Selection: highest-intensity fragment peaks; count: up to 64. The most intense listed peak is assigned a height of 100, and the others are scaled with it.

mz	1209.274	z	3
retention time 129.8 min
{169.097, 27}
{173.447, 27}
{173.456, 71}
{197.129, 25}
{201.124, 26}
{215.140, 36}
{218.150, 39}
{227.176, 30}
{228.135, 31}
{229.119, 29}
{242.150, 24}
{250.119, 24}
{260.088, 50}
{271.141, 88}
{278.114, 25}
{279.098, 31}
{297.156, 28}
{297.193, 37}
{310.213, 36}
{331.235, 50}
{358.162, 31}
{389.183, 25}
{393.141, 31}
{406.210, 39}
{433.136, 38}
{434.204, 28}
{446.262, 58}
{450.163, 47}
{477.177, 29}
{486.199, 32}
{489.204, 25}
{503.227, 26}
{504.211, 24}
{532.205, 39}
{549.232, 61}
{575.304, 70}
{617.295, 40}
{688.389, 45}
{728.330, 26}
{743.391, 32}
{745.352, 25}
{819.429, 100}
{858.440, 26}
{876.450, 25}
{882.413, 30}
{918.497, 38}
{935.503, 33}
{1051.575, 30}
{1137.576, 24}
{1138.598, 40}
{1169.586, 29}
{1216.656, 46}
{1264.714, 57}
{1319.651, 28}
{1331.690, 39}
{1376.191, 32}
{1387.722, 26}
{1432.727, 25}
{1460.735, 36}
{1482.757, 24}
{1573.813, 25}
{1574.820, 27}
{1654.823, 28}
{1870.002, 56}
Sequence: VGNYDITLLQC[Carbamidomethyl]TSQYPAKLEDANLVMIEDLAK
Chance of being right: 99%
Molecular formula: C159H257N39O53S2
Monoisotopic mass: 3624.8055 Da
Bonds covered: 17 of 31
Neutral mass: 3624.800 Da
Residues whose order the peaks leave open: V1-N3, T7-L8, L9-Y15, P16-K18, A22-L24, A31-K32
Interpreted peaks:
218.150  y2
331.235  y3
446.262  y4
575.304  y5
688.389  y6
819.429  y7
918.497  y8
1216.656  y11
1331.690  y12
1460.735  y13
1573.813  y14
1870.002  y17
935.503  y17²⁺
1482.757  y26²⁺
271.141  b3
434.204  b4
549.232  b5
876.450  b8
201.124  y2-NH3
532.205  b5-NH3
745.352  b7-H2O
858.440  b8-H2O
406.210  a4
169.097  internal PA
197.129  internal IT-H2O
215.140  internal IT
227.176  internal LL
228.135  internal NL
229.119  internal DI
242.150  internal LQ
250.119  internal NY-CO
278.114  internal NY
279.098  internal YD
297.193  internal PAK
358.162  internal LED
389.183  internal QYP
393.141  internal NYD
450.163  internal GNYD
477.177  internal QC[Carbamidomethyl]TS
489.204  internal MIED
503.227  internal LQC[Carbamidomethyl]T
1574.820  y14 isotope

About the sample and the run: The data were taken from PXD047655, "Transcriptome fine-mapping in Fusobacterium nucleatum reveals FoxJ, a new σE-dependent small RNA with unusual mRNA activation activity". Sample source (organism): Fusobacterium nucleatum subsp. nucleatum ATCC 23726. Conditions of this sample: strain: ATCC 23726; material: cells; genome: NZ_CP028109.1. The digestion used trypsin. Fragmentation: HCD; instrument: Orbitrap Fusion.